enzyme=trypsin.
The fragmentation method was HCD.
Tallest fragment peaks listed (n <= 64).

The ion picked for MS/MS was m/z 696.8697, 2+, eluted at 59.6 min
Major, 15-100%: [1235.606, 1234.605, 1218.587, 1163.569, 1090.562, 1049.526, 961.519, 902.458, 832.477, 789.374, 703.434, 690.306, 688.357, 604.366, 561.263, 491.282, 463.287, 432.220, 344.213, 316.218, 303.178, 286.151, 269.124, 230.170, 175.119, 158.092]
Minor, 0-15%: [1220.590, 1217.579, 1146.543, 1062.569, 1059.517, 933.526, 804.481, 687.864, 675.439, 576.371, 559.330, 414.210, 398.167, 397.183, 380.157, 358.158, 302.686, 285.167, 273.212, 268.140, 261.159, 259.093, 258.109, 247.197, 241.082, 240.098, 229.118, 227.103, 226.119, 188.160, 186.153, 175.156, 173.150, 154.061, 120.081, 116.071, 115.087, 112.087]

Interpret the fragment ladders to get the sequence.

The precursor at m/z 696.8697, charge 2+, has a neutral mass of 1391.725 Da.

y fragments, read from the C-terminus, starting with one water and one proton (19.018):
y1 175.119: +156.101 = R
y2 303.178: +128.059 = Q
y3 432.220: +129.042 = E
y4 561.263: +129.043 = E
y5 690.306: +129.043 = E
y6 789.374: +99.068 = V
y7 902.458: +113.084 = L/I
y8 1049.526: +147.068 = F
Remainder from the last y ion to MH+: 343.21 = N with the terminal +229.16

b ladder, starting at 1.007 for a proton, read from the N-terminus:
b1 344.213: +343.206 = N with the terminal +229.16
b2 491.282: +147.069 = F
b3 604.366: +113.084 = L/I
b4 703.434: +99.068 = V
b5 832.477: +129.043 = E
b6 961.519: +129.042 = E
b7 1090.562: +129.043 = E
MH+ minus water minus the last b ion: 284.16 = a mass that would fit Q + R

The assignment is (+229.16)-NFLVEEEQR, and calculation gives its mass as 1391.725 Da. These steps cannot tell L from I.

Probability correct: 0.99
Interpreted peaks: {"y1 +R": 175.119, "y2 +Q": 303.178, "y3 +E": 432.220, "y4 +E": 561.263, "y5 +E": 690.306, "y6 +V": 789.374, "y7 +L": 902.458, "y8 +F": 1049.526, "b1 +(+229.16)-N": 344.213, "b2 +F": 491.282, "b3 +L": 604.366, "b4 +V": 703.434, "b5 +E": 832.477, "b6 +E": 961.519, "b7 +E": 1090.562, "y1-NH3": 158.092, "y2-H2O": 285.167, "y2-NH3": 286.151, "y3-H2O": 414.210, "a1": 316.218, "a2": 463.287, "a3": 576.371, "a4": 675.439, "a5": 804.481, "a6": 933.526, "a7": 1062.569, "precursor-H2O^2": 687.864, "precursor-NH3^2": 688.357, "internal-VE": 229.118, "internal-EQ-H2O": 240.098, "internal-EE-H2O": 241.082, "internal-EQ": 258.109, "internal-EE": 259.093, "internal-FL": 261.159, "imm. R-NH3": 112.087, "imm. F": 120.081, "intact tag": 230.170}